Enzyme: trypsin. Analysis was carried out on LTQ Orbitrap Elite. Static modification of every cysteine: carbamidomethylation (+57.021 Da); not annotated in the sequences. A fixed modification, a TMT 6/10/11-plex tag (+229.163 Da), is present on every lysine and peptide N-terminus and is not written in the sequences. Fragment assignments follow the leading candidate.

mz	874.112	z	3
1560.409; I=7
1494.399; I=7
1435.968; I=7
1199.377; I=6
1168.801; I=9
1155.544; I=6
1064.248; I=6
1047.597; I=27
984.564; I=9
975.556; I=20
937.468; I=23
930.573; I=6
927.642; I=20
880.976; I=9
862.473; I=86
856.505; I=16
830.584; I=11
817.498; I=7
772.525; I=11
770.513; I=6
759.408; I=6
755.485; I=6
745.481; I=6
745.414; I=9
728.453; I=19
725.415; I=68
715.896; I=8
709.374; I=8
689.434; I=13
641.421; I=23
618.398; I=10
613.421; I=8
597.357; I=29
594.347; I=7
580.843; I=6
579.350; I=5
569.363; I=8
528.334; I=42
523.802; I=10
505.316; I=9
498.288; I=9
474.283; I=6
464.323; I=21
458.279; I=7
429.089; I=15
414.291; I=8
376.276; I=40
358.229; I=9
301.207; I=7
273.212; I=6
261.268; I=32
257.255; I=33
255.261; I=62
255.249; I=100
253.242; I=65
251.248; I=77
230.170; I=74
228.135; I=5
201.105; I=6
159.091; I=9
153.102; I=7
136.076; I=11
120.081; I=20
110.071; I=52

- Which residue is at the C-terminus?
  Lysine (K).

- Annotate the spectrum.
    376.276 y1
  594.347 y3
  709.374 y4
  937.468 y6
  301.207 b1
  414.291 b2
  528.334 b3
  641.421 b4
  728.453 b5
  856.505 b6
  984.564 b7
  273.212 a1
  613.421 a4
  120.081 F immonium
  136.076 Y immonium
  230.170 whole tag

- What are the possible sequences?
  AINISQQSTSYGGFPMDSMK, near certain, 99%